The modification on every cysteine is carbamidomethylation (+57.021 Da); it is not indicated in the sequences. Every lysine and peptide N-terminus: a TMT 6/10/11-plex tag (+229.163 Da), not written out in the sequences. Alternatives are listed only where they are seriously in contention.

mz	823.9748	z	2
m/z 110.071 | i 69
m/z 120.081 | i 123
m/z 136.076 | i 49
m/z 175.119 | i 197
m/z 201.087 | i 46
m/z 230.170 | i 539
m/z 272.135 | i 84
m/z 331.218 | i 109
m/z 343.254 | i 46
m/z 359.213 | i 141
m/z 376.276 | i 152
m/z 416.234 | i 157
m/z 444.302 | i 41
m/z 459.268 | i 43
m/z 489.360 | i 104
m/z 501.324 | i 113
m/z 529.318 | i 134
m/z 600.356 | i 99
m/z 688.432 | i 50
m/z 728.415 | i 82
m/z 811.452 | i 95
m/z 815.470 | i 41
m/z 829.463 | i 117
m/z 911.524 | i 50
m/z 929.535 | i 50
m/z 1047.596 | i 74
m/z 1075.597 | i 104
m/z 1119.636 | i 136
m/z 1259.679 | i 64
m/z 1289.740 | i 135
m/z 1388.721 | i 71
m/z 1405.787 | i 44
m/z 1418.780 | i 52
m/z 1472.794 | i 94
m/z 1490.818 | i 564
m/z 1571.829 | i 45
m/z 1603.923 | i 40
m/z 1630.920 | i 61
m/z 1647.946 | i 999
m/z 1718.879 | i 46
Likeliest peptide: EGIAQTVFLGLNR - confident, 99%
Modifications: only the fixed ones | Chemical formula: C71[13C]4H124N19[15N]O21 | Precursor mass error: -0.2 ppm | Matched intensity: 43% | Cleavages seen: 9 of 12 | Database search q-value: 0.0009 | Protein match: Glutathione synthetase (GSS, P48637) | Observed mass: 1645.935 Da
Fragment assignments: immonium F (120.081), y(1) (175.119), whole tag (230.170), y(2)-17 (272.135), a(1) (331.218), b(1) (359.213), b(2) (416.234), y(4) (459.268), a(3) (501.324), b(3) (529.318), b(4) (600.356), b(5) (728.415), b(6)-18 (811.452), parent-17^2+ (815.470), b(6) (829.463), y(9) (1047.596), b(8) (1075.597)

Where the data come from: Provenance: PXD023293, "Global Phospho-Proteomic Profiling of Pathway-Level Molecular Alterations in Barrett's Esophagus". Taxon: Homo sapiens. Conditions of this sample: material: esophageal biopsy; multiplexed: Barrett's esophagus, paired adjacent normal and non-Barrett's control biopsies. Digestion of the proteins employed trypsin. For these measurements the instrument was Q Exactive HF-X. Peaks come from MaxQuant's processed lists, in which most multiply charged fragments are given as 1+.